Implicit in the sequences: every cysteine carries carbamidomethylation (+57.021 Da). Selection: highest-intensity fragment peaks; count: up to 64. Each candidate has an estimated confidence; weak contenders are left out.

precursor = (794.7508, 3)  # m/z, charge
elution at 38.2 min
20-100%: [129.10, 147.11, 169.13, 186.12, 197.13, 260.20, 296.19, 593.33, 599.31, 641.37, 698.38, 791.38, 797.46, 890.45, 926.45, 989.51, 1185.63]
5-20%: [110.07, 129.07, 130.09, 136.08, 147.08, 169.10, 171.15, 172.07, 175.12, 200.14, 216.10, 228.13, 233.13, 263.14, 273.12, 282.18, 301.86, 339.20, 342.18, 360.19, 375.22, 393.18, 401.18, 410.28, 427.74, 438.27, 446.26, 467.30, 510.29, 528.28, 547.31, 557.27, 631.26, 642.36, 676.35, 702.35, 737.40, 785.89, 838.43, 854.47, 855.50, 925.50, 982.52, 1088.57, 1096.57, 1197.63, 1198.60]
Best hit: SSGKPAIGVGAGNTPVVVDETADIK
Chance of being right: 0.90
Elemental formula: C102H172N28O37
Monoisotopic mass: 2381.2438 Da
Share of listed intensity explained: 83%
Bonds covered: 20 of 24
Identified fragments:
internal-GA	129.07
y1-18	129.10
y1-17	130.09
a2	147.08
y1	147.11
internal-PA	169.10
internal-PV-28	169.13
internal-GN	172.07
internal-GK	186.12
internal-PV	197.13
internal-NT	216.10
internal-VGA	228.13
y2	260.20
internal-GNT	273.12
internal-PAI	282.18
internal-PVV	296.19
internal-PAIG	339.20
b4-18	342.18
b4	360.19
y3	375.22
internal-KPAI	410.28
b10^2	427.74
internal-PAIGV	438.27
y4	446.26
internal-PVVVD	510.29
b6	528.28
y5	547.31
y11^2	593.33
b14^2	599.31
b7	641.37
y6	676.35
b8	698.38
y7	791.38
b9	797.46
b10	854.47
y8	890.45
b11	925.50
b12	982.52
y9	989.51
y10	1088.57
b13	1096.57
y11	1185.63
b14	1197.63

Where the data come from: Proteins were subjected to digestion with trypsin. For these measurements the instrument was Q Exactive and fragmentation was done by HCD.